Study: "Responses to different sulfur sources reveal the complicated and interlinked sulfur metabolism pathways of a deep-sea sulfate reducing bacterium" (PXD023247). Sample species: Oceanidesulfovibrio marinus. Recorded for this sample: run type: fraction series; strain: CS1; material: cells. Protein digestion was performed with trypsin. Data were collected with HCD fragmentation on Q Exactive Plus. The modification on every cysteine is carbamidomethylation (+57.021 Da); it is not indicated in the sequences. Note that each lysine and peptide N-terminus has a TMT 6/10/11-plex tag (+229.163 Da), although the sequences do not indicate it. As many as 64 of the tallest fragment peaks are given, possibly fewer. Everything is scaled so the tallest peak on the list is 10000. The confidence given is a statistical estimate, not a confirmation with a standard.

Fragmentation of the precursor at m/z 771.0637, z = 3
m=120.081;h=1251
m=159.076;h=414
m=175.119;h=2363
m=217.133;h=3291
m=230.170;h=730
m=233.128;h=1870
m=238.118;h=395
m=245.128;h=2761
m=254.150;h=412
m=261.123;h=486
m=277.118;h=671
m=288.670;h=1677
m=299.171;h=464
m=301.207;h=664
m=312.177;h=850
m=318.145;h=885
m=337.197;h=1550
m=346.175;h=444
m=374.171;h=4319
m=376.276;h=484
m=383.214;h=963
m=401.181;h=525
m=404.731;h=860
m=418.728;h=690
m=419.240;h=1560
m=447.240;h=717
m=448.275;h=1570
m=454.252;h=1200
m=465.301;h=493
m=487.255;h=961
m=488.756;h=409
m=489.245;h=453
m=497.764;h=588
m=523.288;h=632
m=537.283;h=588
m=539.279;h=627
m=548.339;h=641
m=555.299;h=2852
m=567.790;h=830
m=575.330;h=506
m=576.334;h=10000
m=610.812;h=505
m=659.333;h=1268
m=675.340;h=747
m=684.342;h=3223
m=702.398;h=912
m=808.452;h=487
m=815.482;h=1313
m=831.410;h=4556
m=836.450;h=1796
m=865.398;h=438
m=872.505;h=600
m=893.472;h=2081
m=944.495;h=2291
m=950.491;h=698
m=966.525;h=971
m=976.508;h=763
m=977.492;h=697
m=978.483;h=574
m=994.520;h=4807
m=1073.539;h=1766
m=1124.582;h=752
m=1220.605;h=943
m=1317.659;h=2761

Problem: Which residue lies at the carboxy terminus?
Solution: R, arginine.

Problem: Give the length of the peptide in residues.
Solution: Residue count: 18.

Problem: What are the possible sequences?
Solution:
1. AFQPYGTPFELFETAAHR (prob. 99%)

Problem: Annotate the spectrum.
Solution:
- imm(F), 120.08
- int(GT), 159.08
- y1, 175.12
- int(PF-CO), 217.13
- tag ion, 230.17
- int(PY-CO), 233.13
- int(PF), 245.13
- int(PY), 261.12
- int(FE), 277.12
- b1, 301.21
- y2, 312.18
- int(PYG), 318.15
- int(TPF), 346.18
- int(PFE), 374.17
- y3, 383.21
- b2, 448.28
- y4, 454.25
- int(PFEL), 487.26
- a3, 548.34
- y5, 555.30
- b3, 576.33
- y10 2+, 610.81
- y11 2+, 659.33
- y6, 684.34
- a5, 808.45
- y7, 831.41
- b5, 836.45
- b6, 893.47
- y8, 944.50
- a7, 966.53
- b7-H2O, 976.51
- b7-NH3, 977.49
- b7, 994.52
- y9, 1073.54
- y10, 1220.61
- y11, 1317.66

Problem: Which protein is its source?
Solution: Uncharacterized protein (E8L03_15345, A0ABX6NI07), residues 152 to 169.